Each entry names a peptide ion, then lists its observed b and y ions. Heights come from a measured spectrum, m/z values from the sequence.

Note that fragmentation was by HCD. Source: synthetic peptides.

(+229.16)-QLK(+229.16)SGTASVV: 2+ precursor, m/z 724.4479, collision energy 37
<peaks>
217.155: 20 y2
358.229: 110 b1
471.313: 60 b2
486.816: 60 b5^2
537.340: 240 b6^2
572.858: 450 b7^2
616.374: 999 b8^2
665.908: 260 b9^2
972.624: 30 b5
977.583: 50 y8
1090.667: 60 y9
1144.709: 40 b7
</peaks>

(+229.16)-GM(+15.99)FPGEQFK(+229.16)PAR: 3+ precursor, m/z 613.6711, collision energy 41
<peaks>
175.119: 649 y1
246.156: 20 y2
287.192: 230 b1
343.209: 470 y3
350.737: 70 y4^2
424.271: 90 y5^2
434.227: 140 b2
488.301: 340 y6^2
552.822: 60 y7^2
581.295: 190 b3
629.859: 999 y9^2
700.467: 80 y4
703.393: 460 y10^2
735.370: 50 b5
748.902: 30 b9^2
847.535: 130 y5
864.412: 30 b6
975.594: 100 y6
1104.636: 90 y7
1161.658: 150 y8
1258.711: 420 y9
</peaks>

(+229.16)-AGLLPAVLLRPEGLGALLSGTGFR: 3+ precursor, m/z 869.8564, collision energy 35
<peaks>
120.081: 83 imm F
175.119: 250 y1
301.207: 250 b1
358.229: 208 b2
471.313: 624 b3
537.278: 83 y5
584.397: 833 b4
617.416: 375 b10^2
624.310: 83 y6
687.872: 83 y14^2
730.464: 208 b12^2
737.394: 42 y7
752.487: 416 b6
758.974: 42 b13^2
765.923: 42 y15^2
815.516: 42 b14^2
822.465: 42 y16^2
844.027: 125 b15^2
850.478: 83 y8
851.555: 375 b7
879.546: 333 b16^2
921.515: 42 y9
936.088: 291 b17^2
964.639: 166 b8
978.537: 208 y10
992.630: 166 b18^2
1012.586: 833 y20^2
1036.146: 83 b19^2
1064.656: 83 b20^2
1069.128: 291 y21^2
1077.723: 83 b9
1091.621: 42 y11
1115.180: 42 b21^2
1125.670: 125 y22^2
1143.691: 83 b22^2
1148.642: 375 y12
1154.181: 458 y23^2
1217.225: 166 b23^2
1277.685: 42 y13
1374.738: 999 y14
</peaks>